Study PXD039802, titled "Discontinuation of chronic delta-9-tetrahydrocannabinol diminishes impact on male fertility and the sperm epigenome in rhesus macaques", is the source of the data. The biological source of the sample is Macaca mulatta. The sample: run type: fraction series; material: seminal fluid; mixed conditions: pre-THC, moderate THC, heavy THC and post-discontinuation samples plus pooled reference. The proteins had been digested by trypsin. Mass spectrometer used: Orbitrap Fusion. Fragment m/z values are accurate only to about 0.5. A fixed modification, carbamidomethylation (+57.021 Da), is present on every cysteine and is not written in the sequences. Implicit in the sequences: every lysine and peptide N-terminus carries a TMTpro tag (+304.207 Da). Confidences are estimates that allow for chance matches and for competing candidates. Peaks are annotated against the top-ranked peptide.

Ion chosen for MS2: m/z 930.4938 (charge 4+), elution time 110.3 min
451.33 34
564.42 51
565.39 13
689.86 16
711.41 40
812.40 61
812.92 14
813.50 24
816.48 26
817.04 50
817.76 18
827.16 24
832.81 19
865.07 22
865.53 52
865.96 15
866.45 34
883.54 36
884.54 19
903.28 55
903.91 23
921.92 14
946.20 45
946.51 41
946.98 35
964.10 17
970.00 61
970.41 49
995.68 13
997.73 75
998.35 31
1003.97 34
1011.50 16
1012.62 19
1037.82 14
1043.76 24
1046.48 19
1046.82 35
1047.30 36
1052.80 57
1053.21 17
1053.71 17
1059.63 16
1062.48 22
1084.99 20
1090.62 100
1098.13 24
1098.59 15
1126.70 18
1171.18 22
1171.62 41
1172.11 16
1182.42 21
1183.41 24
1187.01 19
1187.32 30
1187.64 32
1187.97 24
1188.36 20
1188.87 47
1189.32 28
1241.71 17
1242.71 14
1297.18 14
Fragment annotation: 451.33 y1 +K, 564.42 y2 +L, 711.41 y3 +F, 812.40 y4 +T, 883.54 y5 +A, 1012.62 y6 +E, 1126.70 y7 +N, 1241.71 y8 +D, 689.86 y9(2+) +H, 816.48 b12(2+), 1011.50 b15(2+) +VMC, 1171.62 b18(2+) +TAF, 1297.18 b20(2+) +HD, 903.28 b21(3+) +N, 946.20 b22(3+) +E, 970.00 b23(3+) +A, 1052.80 b25(3+) +TF, 565.39 y2 isotope, 884.54 y5 isotope, 1242.71 y8 isotope
Leading candidate: PNLPPLVRPEVDVMCTAFHDNEATFLK
Certainty: very strong
PTMs: only the fixed ones
Calculated mass: 3717.9508 Da
Mass error: -1.3 ppm
Bond coverage: 11 of 26
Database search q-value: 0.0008
Cleavage: one end was not made by the enzyme
Order not fixed by the main ion series: P1-D12, V13-C15, T16-F18